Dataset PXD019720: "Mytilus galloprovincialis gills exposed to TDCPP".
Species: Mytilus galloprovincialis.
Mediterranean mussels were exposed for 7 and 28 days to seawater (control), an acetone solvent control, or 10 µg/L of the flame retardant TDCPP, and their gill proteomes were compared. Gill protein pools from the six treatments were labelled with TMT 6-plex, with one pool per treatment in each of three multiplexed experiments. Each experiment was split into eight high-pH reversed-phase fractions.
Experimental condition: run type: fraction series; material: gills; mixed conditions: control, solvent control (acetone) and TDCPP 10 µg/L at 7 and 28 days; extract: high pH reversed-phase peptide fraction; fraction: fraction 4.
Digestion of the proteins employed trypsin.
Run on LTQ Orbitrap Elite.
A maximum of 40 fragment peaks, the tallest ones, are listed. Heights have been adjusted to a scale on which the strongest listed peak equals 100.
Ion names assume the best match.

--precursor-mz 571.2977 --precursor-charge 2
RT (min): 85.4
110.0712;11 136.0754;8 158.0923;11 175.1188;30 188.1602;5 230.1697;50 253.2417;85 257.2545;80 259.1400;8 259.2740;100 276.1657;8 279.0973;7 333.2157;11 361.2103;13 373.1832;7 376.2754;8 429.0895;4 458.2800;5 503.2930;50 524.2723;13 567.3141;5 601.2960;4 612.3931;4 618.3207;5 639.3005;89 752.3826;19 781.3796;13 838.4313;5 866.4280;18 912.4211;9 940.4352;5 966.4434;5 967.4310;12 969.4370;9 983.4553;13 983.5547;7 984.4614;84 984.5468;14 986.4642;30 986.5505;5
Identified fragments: b3 = 639.3005, cleaved tag = 230.1697, y4 = 503.2930, y1 = 175.1188, b4 = 752.3826, b5 = 866.4280, y6 = 781.3796, b2 = 524.2723, b1 = 361.2103, a1 = 333.2157, y1-NH3 = 158.0923, immonium Y = 136.0754, y2 = 276.1657, y2-NH3 = 259.1400, y3-NH3 = 373.1832, a5 = 838.4313, y5 = 618.3207, y5-NH3 = 601.2960
Interpretation: [+229.1629]-MYDLNTR
Confidence: very high
Other contenders: none in contention
Mods: a TMT 6/10/11-plex tag on the N-terminus
Elemental formula: C46[13C]4H81N12[15N]O15S
Theoretical neutral mass: 1140.5800 Da
Cleavages seen: 6 of 6
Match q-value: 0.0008
Protein's organism: Mytilus galloprovincialis
Residues the ladder does not order: none